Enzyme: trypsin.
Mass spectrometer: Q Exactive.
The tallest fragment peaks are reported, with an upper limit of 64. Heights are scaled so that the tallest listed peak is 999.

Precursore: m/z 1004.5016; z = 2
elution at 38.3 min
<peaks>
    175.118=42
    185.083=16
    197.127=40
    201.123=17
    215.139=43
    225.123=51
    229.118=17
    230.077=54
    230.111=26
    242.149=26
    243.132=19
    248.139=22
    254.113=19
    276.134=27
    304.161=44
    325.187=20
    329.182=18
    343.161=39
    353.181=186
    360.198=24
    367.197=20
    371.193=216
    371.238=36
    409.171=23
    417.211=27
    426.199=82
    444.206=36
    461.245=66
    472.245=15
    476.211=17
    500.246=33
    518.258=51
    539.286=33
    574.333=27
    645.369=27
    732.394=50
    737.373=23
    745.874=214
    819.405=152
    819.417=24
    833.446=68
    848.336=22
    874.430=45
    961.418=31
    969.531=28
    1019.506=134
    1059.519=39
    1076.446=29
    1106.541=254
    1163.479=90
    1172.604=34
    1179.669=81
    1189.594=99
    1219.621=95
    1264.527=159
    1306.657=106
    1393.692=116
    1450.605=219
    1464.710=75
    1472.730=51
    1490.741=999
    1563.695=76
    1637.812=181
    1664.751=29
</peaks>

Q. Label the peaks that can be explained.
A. 175.118: y1 +R | 360.198: y3 +NA | 461.245: y4 +T | 574.333: y5 +I | 645.369: y6 +A | 732.394: y7 +S | 833.446: y8 +T | 1019.506: y10 +GE | 1106.541: y11 +S | 1219.621: y12 +L | 1306.657: y13 +S | 1393.692: y14 +S | 1490.741: y15 +P | 745.874: y15^2+ | 1637.812: y16 +F | 819.405: y16^2+ | 243.132: b2 +EL | 371.193: b3 +Q | 518.258: b4 +F | 1472.730: y15-18 | 874.430: y17-18^2+ | 225.123: b2-18 | 353.181: b3-18 | 500.246: b4-18 | 215.139: a2 | 201.123: internal SL | 242.149: internal LQ | 248.139: internal QF-28 | 276.134: internal QF | 329.182: internal ITN

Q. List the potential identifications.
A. ELQFPSSLSGETSAITNAR
Estimated confidence: 0.99

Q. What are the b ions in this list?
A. b2, b3 and b4.

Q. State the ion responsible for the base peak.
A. The ion observed at m/z 1490.741 is y15. It represents the last 15 residues (PSSLSGETSAITNAR), charge 1+.